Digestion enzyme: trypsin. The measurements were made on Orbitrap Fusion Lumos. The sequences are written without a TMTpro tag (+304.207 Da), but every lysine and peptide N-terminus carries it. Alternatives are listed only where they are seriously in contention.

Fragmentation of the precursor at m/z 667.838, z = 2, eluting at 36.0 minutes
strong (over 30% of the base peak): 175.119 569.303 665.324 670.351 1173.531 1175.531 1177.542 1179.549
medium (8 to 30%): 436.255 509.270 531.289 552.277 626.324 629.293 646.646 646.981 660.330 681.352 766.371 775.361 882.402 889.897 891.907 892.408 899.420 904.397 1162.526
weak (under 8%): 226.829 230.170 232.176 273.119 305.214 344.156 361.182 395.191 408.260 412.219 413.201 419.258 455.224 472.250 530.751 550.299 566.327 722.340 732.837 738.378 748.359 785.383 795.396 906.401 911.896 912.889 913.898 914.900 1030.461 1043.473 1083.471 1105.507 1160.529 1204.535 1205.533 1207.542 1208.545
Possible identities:
1) MNDTPPAER (prob. 0.99)
Modified residues: only the fixed ones
Formula: C49[13C]7H92N14[15N]2O19S
Matched intensity: 39%
Backbone bonds with an ion: 6 of 8
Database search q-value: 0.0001
Precursor neutral mass: 1333.661 Da
Order not shown by the fragments: P6-E8
Interpreted peaks:
- y1, 175.119
- y4, 472.250
- y5, 569.303
- y6, 670.351
- y7, 785.383
- y8, 899.420
- b1, 436.255
- b2, 550.299
- b3, 665.324
- b4, 766.371
- y4-NH3, 455.224
- y5-NH3, 552.277
- y8-NH3, 882.402
- b4-H2O, 748.359
- a1, 408.260
- a4, 738.378
- PPAE internal, 395.191
- tag ion, 305.214